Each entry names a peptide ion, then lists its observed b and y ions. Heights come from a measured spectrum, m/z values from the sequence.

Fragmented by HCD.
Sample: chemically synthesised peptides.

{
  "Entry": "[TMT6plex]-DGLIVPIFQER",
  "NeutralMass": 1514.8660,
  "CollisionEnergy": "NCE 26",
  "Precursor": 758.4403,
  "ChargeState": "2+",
  "mz": [175.12, 345.20, 402.22, 515.30, 579.29, 628.39, 727.46, 789.43, 888.49, 937.59, 1001.58, 1084.66, 1114.66, 1171.68, 1212.72, 1341.76],
  "intensity": [39, 38, 7, 38, 3, 44, 100, 70, 33, 15, 26, 7, 4, 29, 3, 21],
  "annotation": ["y1", "b1", "b2", "b3", "y4", "b4", "b5", "y6", "y7", "b7", "y8", "b8", "y9", "y10", "b9", "b10"]
}

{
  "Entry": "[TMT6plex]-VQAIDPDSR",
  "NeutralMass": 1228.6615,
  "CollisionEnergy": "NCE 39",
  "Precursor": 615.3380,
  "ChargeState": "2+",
  "mz": [175.12, 262.15, 329.24, 457.30, 474.23, 528.33, 641.42, 756.45, 773.38, 901.44, 968.53],
  "intensity": [9, 100, 18, 15, 54, 17, 8, 42, 2, 2, 8],
  "annotation": ["y1", "y2", "b1", "b2", "y4", "b3", "b4", "b5", "y7", "y8", "b7"]
}

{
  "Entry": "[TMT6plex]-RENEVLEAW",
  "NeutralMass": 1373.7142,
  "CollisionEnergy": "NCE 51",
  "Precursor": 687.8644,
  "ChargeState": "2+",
  "mz": [205.10, 276.13, 379.70, 386.27, 429.24, 485.78, 515.31, 629.36, 758.40, 857.47, 970.55],
  "intensity": [57, 8, 100, 24, 13, 2, 14, 32, 63, 9, 2],
  "annotation": ["y1", "y2", "b4^2", "b1", "b5^2", "b6^2", "b2", "b3", "b4", "b5", "b6"]
}

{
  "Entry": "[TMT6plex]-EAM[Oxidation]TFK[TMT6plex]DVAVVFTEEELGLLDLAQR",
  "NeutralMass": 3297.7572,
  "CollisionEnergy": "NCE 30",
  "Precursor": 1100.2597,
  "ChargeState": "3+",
  "mz": [175.12, 303.18, 359.21, 374.21, 430.25, 487.30, 577.29, 591.83, 602.33, 649.35, 698.88, 715.41, 734.40, 783.93, 828.49, 833.47, 885.52, 907.00, 957.53, 998.60, 1022.05, 1086.57, 1127.64, 1207.63, 1236.14, 1256.68, 1385.73, 1406.74, 1467.79, 1486.77, 1633.84, 1732.91],
  "intensity": [23, 12, 16, 16, 10, 97, 6, 9, 44, 66, 31, 26, 56, 100, 22, 92, 87, 38, 16, 38, 14, 22, 30, 18, 8, 32, 26, 4, 9, 38, 32, 14],
  "annotation": ["y1", "y2", "b1", "y3", "b2", "y4", "b3", "b6^2", "y5", "b7^2", "b8^2", "y6", "b9^2", "b10^2", "y7", "b11^2", "y8", "b12^2", "b13^2", "y9", "b14^2", "b15^2", "y10", "b17^2", "b18^2", "y11", "y12", "b21^2", "b9", "y13", "y14", "y15"]
}

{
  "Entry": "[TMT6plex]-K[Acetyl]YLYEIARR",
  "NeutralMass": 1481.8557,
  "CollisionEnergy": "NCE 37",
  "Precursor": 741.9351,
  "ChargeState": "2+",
  "mz": [175.12, 331.22, 400.28, 402.26, 484.77, 515.34, 563.34, 644.38, 654.88, 676.42, 807.45, 839.49, 920.53, 968.53, 1081.61, 1083.59, 1152.65, 1308.75],
  "intensity": [100, 2, 38, 1, 1, 5, 21, 1, 8, 20, 3, 13, 1, 25, 9, 4, 7, 11],
  "annotation": ["y1", "y2", "b1", "y3", "b5^2", "y4", "b2", "y5", "b8^2", "b3", "y6", "b4", "y7", "b5", "b6", "y8", "b7", "b8"]
}

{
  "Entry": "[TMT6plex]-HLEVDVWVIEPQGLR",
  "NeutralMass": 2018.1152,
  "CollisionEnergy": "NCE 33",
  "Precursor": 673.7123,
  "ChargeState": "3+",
  "mz": [175.12, 285.67, 305.18, 345.22, 354.72, 367.23, 412.23, 461.76, 480.31, 554.80, 570.34, 604.34, 609.36, 699.38, 708.42, 812.46, 823.45, 911.53, 922.52, 1097.61, 1108.60, 1207.67],
  "intensity": [13, 8, 19, 6, 6, 13, 97, 22, 9, 23, 100, 15, 19, 35, 9, 99, 80, 43, 83, 22, 15, 7],
  "annotation": ["y1", "y5^2", "b3^2", "y3", "b4^2", "b1", "b5^2", "b6^2", "b2", "b7^2", "y5", "b8^2", "b3", "y6", "b4", "y7", "b5", "y8", "b6", "y9", "b7", "b8"]
}

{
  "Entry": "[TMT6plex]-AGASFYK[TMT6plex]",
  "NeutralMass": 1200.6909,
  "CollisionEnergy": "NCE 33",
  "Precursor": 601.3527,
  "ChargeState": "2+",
  "mz": [301.21, 358.23, 376.28, 429.27, 516.30, 539.34, 663.37, 686.41, 773.44, 826.43, 901.50],
  "intensity": [73, 32, 100, 51, 48, 57, 40, 36, 41, 35, 60],
  "annotation": ["b1", "b2", "y1", "b3", "b4", "y2", "b5", "y3", "y4", "b6", "y6"]
}

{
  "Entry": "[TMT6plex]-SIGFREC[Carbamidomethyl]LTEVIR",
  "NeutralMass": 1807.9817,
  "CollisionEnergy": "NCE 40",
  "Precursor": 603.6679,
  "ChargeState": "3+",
  "mz": [175.12, 288.20, 317.20, 365.73, 387.27, 395.74, 430.29, 460.26, 487.31, 516.31, 540.28, 588.31, 596.82, 617.36, 634.38, 647.34, 690.36, 711.87, 730.45, 746.90, 761.40, 817.94, 890.48, 919.52, 1019.52, 1422.72],
  "intensity": [100, 10, 19, 1, 22, 8, 14, 4, 34, 13, 11, 2, 6, 34, 19, 17, 12, 81, 21, 6, 18, 10, 21, 2, 22, 5],
  "annotation": ["y1", "y2", "b1", "y6^2", "y3", "b5^2", "b2", "b6^2", "b3", "y4", "b7^2", "y9^2", "b8^2", "y5", "b4", "b9^2", "y11^2", "b10^2", "y6", "y12^2", "b11^2", "b12^2", "y7", "b6", "y8", "b10"]
}

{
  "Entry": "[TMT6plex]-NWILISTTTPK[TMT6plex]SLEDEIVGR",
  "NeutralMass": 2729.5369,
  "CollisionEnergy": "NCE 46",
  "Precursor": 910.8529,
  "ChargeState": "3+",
  "mz": [175.12, 232.14, 331.21, 344.21, 444.29, 530.29, 573.34, 643.38, 688.36, 736.42, 756.46, 786.94, 869.54, 930.49, 931.51, 956.58, 957.58, 1017.52, 1471.83, 1572.88],
  "intensity": [21, 10, 8, 92, 19, 100, 62, 74, 15, 6, 57, 1, 12, 5, 4, 6, 2, 9, 6, 1],
  "annotation": ["y1", "y2", "y3", "b1", "y4", "b2", "y5", "b3", "y6", "y11^2", "b4", "y12^2", "b5", "y8", "y15^2", "b6", "b13^2", "y9", "y11", "y12"]
}